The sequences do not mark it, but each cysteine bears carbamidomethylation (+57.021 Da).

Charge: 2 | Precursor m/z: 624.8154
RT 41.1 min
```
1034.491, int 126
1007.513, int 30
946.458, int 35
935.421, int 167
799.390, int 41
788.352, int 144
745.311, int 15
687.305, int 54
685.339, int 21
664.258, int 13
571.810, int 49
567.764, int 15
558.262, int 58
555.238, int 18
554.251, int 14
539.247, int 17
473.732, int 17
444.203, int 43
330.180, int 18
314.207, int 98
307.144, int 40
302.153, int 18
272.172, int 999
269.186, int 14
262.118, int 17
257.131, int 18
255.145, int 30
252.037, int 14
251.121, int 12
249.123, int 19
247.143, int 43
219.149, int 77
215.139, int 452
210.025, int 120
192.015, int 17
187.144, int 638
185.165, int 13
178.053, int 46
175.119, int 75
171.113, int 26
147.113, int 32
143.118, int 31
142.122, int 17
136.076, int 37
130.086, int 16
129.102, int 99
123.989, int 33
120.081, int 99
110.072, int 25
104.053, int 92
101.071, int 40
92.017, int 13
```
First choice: TIVFTEGNDPR (99%)
PTMs: none | Formula: C54H85N15O19 | Mass error: +1.3 ppm | Cleavages seen: 7 of 10 | Precursor neutral mass: 1247.616 Da | Stretches of unproven order: T1-I2, G7-D9
Interpreted peaks:
120.081 → imm(F)
175.119 → y1
187.144 → a2
215.139 → b2
219.149 → internal VF-CO
247.143 → internal VF
249.123 → internal FT
255.145 → y2-NH3
272.172 → y2
314.207 → b3
558.262 → y5
687.305 → y6
788.352 → y7
935.421 → y8
1034.491 → y9
Probable co-eluting peptide: LGMFNIQHCK [z=2] - y1 147.113, b2 171.113, b3 302.153, y2 307.144, y3 444.203, y6 799.390, y7 946.458

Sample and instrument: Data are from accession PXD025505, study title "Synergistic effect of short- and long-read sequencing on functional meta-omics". Proteins co-extracted from frozen feces (Qiagen AllPrep, APP buffer precipitation); 1 µg run into one SDS gel band, in-gel reduction, alkylation and trypsin digestion; nanoLC-MS/MS with a 120 min gradient on a Q Exactive HF, data-dependent top-10. Sample details: organism: human gut metagenome; material: feces; clinical group: healthy; extract: protein fraction from sequential DNA/RNA/protein extraction, in-gel tryptic digest. The proteins had been digested by trypsin. Instrument for these spectra: Q Exactive HF.